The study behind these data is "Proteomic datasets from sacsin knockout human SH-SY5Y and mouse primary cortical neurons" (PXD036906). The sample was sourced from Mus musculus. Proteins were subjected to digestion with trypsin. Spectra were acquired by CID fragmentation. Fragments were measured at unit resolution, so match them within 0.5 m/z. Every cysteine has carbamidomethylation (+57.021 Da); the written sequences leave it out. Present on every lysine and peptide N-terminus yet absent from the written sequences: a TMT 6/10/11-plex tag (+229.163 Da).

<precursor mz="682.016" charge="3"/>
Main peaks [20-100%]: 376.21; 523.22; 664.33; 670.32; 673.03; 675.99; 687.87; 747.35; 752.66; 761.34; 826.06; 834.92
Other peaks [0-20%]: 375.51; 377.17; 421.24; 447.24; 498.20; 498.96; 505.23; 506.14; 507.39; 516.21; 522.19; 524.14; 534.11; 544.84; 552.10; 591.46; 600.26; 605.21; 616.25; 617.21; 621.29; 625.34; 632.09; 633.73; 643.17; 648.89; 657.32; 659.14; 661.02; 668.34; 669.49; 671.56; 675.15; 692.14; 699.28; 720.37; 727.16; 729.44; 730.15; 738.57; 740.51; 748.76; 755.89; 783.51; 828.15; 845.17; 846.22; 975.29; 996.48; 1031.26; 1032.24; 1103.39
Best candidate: SWNLDWGDNGFFK
Certainty: 99%
Elemental formula: C91[13C]8H136N20[15N]2O25
Share of listed intensity explained: 61%
Bonds covered: 7 of 12
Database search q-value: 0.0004
Species: Mus musculus
Peptide ends: one end was not made by the enzyme
Residues the ladder does not order: S1-L4, G7-N9
Peak assignments: y1 376.21, y1 isotope 377.17, y7++ or b6-H2O++ 507.39, y2 523.22, y2 isotope 524.14, b9++ 659.14, y3 670.32, precursor-H2O+++ 675.99, b10++ 687.87, y4 727.16, b4 730.15, b11-H2O++ or b11-NH3++ 752.66, b11++ 761.34, b5-NH3 828.15, b12++ 834.92, b5 845.17, b5 isotope 846.22, b6 1031.26, b6 isotope 1032.24